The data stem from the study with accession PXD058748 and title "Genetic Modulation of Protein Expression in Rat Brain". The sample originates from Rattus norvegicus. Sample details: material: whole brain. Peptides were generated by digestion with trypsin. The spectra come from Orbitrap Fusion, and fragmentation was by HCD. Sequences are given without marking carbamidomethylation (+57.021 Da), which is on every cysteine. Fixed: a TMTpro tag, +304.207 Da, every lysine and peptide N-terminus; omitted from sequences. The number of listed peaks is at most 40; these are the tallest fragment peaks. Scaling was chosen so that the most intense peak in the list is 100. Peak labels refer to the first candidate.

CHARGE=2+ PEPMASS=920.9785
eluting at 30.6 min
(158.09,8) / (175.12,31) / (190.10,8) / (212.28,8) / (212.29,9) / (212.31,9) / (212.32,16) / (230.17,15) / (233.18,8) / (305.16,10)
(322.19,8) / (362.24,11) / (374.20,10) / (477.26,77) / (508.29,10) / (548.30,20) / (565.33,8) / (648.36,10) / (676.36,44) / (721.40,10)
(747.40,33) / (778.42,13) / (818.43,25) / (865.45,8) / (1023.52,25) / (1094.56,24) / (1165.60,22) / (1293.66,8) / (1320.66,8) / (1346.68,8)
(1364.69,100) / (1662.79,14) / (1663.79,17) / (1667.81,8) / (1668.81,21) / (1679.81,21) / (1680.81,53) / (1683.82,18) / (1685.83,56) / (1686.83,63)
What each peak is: {"175.12": "y1", "322.19": "y2", "508.29": "y4", "721.40": "y7", "778.42": "y8", "865.45": "y9", "1023.52": "y11", "1094.56": "y12", "1165.60": "y13", "1293.66": "y14", "1364.69": "y15", "362.24": "b1", "477.26": "b2", "548.30": "b3", "676.36": "b4", "747.40": "b5", "818.43": "b6", "158.09": "y1-NH3", "305.16": "y2-NH3", "1346.68": "y15-H2O", "648.36": "a4"}
Candidate peptides:
1. GDAQAATGSGGGVSVFR	99%
Elemental formula: C71[13C]7H126N22[15N]2O27
Share of listed intensity explained: 58%
Bonds covered: 12 of 16
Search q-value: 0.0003
Source protein: Kelch repeat and BTB domain containing 11 (Kbtbd11, D4A5J1)
Species: Rattus norvegicus